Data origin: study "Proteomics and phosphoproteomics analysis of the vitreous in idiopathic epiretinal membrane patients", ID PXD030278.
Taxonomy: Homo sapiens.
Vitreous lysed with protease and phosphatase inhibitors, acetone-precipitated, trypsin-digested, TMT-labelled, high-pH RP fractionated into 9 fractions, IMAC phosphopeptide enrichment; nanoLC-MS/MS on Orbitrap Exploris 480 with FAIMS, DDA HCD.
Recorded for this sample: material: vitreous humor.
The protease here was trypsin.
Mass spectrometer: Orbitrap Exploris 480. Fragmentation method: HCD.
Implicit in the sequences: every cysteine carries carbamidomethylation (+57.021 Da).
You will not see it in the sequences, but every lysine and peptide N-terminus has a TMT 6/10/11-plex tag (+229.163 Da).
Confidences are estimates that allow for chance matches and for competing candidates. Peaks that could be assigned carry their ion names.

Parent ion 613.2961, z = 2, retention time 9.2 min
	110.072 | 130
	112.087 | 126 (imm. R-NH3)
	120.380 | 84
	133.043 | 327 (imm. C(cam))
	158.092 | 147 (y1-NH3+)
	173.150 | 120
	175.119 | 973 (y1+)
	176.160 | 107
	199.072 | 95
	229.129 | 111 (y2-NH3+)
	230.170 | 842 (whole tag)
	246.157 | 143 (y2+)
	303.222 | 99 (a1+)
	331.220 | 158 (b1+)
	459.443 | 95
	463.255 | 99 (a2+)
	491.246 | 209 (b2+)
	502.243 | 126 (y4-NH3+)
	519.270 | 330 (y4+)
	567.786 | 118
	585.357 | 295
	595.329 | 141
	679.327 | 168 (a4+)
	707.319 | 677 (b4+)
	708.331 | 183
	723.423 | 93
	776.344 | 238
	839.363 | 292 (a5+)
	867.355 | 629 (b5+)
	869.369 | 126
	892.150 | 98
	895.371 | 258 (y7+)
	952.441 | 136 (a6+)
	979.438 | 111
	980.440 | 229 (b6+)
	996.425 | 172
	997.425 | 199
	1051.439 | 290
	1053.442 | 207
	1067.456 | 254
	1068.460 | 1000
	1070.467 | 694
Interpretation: TCSECLAR (almost certain)
PTMs: only the fixed ones
Theoretical neutral mass: 1224.5794 Da
Backbone bonds with an ion: 6 of 7
Taxon: Homo sapiens
Neutral mass: 1224.578 Da
Residues whose order the peaks leave open: S3-E4